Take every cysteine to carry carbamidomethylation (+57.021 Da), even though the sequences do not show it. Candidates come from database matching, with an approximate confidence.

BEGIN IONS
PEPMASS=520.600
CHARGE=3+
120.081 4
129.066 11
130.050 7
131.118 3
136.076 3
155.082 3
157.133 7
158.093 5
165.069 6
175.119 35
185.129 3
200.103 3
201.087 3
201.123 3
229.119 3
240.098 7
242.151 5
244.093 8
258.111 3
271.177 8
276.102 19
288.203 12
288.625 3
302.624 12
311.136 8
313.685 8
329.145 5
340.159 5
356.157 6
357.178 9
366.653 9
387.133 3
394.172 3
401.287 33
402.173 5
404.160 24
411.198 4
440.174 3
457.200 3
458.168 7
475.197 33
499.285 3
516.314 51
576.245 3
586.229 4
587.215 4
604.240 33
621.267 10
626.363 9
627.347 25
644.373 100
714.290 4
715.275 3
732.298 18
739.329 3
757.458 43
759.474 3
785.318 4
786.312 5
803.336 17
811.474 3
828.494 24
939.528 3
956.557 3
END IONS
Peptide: M(ox)QQAEQALQDILR
Conf.: 99%
Chemical formula: C64H110N20O23S | Bonds covered: 11 of 12 | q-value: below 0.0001 | From protein: Laminin subunit gamma-2 (LAMC2, Q13753) | Residues: 653-665 | Observed mass: 1558.778 Da | Order not shown by the fragments: M1-Q2
Peak labels:
* 157.133 = AL-CO internal
* 158.093 = y1-NH3
* 175.119 = y1
* 185.129 = AL internal
* 200.103 = QA internal
* 201.087 = AE internal
* 201.123 = DI-CO internal
* 229.119 = DI internal
* 242.151 = LQ internal
* 244.093 = QD internal
* 271.177 = y2-NH3
* 276.102 = b2
* 288.203 = y2
* 311.136 = QAE-H2O internal
* 313.685 = y5-H2O^2
* 329.145 = QAE internal
* 340.159 = b3-CH4SO
* 357.178 = LQD internal
* 387.133 = b3-NH3
* 401.287 = y3
* 404.160 = b3
* 411.198 = b4-CH4SO
* 458.168 = b4-NH3
* 475.197 = b4
* 499.285 = y4-NH3
* 516.314 = y4
* 576.245 = a5
* 586.229 = b5-H2O
* 587.215 = b5-NH3
* 604.240 = b5
* 626.363 = y5-H2O
* 627.347 = y5-NH3
* 644.373 = y5
* 714.290 = b6-H2O
* 715.275 = b6-NH3
* 732.298 = b6
* 757.458 = y6
* 785.318 = b7-H2O
* 786.312 = b7-NH3
* 803.336 = b7
* 811.474 = y7-NH3
* 828.494 = y7
* 939.528 = y8-NH3
* 956.557 = y8

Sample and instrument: Organism of origin: Homo sapiens. Sample details: material: integrin adhesion complexes from keratinocytes; time: 72 h culture; extract: DTBP-crosslinked integrin adhesion complex isolation, in-gel trypsin digestion. enzyme=trypsin. Source instrument: Q Exactive HF.